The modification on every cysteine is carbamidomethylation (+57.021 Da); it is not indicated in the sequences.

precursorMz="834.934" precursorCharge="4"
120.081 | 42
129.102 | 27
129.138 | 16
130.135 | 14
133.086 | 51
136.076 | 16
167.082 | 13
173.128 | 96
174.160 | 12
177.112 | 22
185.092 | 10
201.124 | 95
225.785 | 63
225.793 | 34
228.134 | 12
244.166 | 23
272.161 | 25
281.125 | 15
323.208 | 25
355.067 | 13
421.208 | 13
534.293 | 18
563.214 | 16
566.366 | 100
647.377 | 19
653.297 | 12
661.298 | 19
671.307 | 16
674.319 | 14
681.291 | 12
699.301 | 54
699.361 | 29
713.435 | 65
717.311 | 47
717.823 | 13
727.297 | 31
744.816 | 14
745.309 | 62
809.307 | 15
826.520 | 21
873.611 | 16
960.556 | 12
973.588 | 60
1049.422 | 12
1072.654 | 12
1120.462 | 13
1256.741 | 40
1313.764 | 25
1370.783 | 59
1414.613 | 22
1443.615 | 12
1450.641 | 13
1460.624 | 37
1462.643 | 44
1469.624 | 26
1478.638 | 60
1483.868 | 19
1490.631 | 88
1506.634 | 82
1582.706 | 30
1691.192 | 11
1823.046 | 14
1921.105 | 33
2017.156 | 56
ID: TVAPSTCSKPMCPPPELLGGPSVFIFPPKPK (high)
Modifications: only the fixed ones
Chemical formula: C153H242N36O41S3
Bonds covered: 15 of 30
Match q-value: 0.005
Labelled peaks:
y2	244.166
y5	566.366
y6	713.435
y7	826.520
y8	973.588
y9	1072.654
y11	1256.741
y12	1313.764
y13	1370.783
y14	1483.868
y17	1823.046
y18^2+	960.556
y19	2017.156
b2	201.124
b3	272.161
y1-H2O	129.102
a2	173.128
int(PS-H2O)	167.082
int(PS)	185.092
int(LGG)	228.134
int(PPK)	323.208
int(PPPE)	421.208
int(PPPEL)	534.293
int(PPPELL)	647.377
int(PSTCSK)	661.298
imm. F	120.081

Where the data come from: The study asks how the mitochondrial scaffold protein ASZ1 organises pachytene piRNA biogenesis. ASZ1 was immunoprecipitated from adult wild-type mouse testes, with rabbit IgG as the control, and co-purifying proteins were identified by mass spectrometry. Conditions of this sample: organism: Mus musculus; material: testis; genotype: wild type; time: adult; extract: immunoprecipitate. Cleaved with trypsin. Spectra were acquired on Q Exactive. The peak lists were processed by MaxQuant, which moves fragments of known charge to their 1+ m/z.